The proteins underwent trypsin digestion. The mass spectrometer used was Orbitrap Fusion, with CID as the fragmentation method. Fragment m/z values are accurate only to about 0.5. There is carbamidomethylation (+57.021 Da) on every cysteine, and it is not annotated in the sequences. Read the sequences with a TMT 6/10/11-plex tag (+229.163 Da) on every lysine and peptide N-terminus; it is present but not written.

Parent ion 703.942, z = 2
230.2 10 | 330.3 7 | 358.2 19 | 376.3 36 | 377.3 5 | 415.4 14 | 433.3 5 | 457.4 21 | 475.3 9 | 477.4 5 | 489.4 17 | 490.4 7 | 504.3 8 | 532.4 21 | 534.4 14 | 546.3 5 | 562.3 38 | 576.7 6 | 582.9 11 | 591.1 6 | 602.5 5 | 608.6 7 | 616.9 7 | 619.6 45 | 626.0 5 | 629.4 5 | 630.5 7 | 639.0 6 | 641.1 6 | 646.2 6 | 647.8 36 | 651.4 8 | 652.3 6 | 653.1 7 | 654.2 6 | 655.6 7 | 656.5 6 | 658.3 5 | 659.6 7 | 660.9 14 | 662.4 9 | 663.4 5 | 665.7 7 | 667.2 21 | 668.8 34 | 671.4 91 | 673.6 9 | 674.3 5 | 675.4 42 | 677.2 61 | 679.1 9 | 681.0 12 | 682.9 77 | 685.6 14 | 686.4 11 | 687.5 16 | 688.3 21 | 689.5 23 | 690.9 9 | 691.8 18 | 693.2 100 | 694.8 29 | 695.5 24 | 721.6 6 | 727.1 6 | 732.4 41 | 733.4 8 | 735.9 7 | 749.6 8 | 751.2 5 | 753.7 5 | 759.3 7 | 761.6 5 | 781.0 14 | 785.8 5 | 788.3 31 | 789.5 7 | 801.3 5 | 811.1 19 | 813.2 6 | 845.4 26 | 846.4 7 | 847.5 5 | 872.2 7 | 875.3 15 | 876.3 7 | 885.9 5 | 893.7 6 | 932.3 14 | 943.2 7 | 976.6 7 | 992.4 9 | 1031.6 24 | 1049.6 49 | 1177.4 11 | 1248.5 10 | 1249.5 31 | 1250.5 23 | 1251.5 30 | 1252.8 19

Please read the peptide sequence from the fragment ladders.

The precursor is at m/z 703.942, its charge is 2+, and its neutral mass is 1405.869 Da.

We read the y series from the C-terminus, starting from water plus a proton (19.018):
y1 376.3: +357.3 = K(+229.16)
y2 475.3: +99.0 = V
y3 532.4: +57.1 = G
y4 619.6: +87.2 = S
y5 732.4: +112.8 = L/I
y? 1049.6: +317.2 = tentatively M + W, order unknown
Remaining mass between the last y ion and MH+: 357.3 = Q with the terminal +229.16

From the N-terminus, the b series, with one proton (1.007) as its origin:
b1 358.2: +357.2 = Q with the terminal +229.16
b3 562.3: +204.1 = tentatively F + G, or G + M(+15.99), order unknown
b4 675.4: +113.1 = L/I
b5 788.3: +112.9 = L/I
b? 1031.6: +243.3 = tentatively D + Q, or E + N, or G + W, or R + S, order unknown
Last b ion to MH+ minus water: 357.3 = K(+229.16)

Sequence with mass gaps: Q<204.1>LLSGVK. Any L could be I.

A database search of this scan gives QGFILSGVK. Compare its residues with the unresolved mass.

204.1: GF, 204.090 by calculation
The whole peptide comes to 1405.870 Da, against 1405.869 measured.

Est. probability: 99%
Peak assignments: y8 = 1049.6 | y4 = 619.6 | b4 = 675.4 | y5 = 732.4 | b3 = 562.3 | y1 = 376.3 | b5 = 788.3 | prec-H2O^2 = 694.8 | b8 = 1031.6 | y3 = 532.4 | y2-H2O = 457.4 | b1 = 358.2 | a3 = 534.4 | y2 = 475.3 | y5+i = 733.4 | b5+i = 789.5 | a1 = 330.3 | y1+i = 377.3 | b4-NH3 = 658.3